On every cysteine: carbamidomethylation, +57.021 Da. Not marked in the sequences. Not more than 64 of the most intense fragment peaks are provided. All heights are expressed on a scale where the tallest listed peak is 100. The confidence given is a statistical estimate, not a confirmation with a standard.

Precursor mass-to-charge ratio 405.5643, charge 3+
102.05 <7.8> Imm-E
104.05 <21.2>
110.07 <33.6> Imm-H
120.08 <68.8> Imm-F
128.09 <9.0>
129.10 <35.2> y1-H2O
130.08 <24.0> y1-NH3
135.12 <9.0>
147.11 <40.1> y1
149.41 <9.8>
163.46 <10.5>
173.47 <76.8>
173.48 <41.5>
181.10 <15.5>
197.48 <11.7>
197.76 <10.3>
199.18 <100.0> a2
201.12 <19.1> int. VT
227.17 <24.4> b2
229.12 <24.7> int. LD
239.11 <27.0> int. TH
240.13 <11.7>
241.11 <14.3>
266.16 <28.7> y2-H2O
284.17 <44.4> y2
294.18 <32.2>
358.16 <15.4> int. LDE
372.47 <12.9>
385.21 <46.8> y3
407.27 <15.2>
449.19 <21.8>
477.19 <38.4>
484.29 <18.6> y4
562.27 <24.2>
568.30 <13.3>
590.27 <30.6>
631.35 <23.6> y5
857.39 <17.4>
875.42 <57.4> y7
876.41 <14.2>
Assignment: LLLDEFVTHK
Assignment confidence: confident, 99%
Modified residues: none
Formula: C57H91N13O16
Calculated monoisotopic mass: 1213.6707 Da
Precursor mass error: +0.3 ppm
Cleavages seen: 7 of 9
Taxon: Labeo rohita
Precursor neutral mass: 1213.671 Da
Residues whose order the peaks leave open: D4-E5

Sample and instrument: The origin of the sample is Labeo rohita. Conditions of this sample: material: intestine tissue; treatment: vehicle (PBS injection); time: 48 hours post infection. Cleavage enzyme: trypsin. Instrument used: Orbitrap Fusion. Fragmentation used: HCD.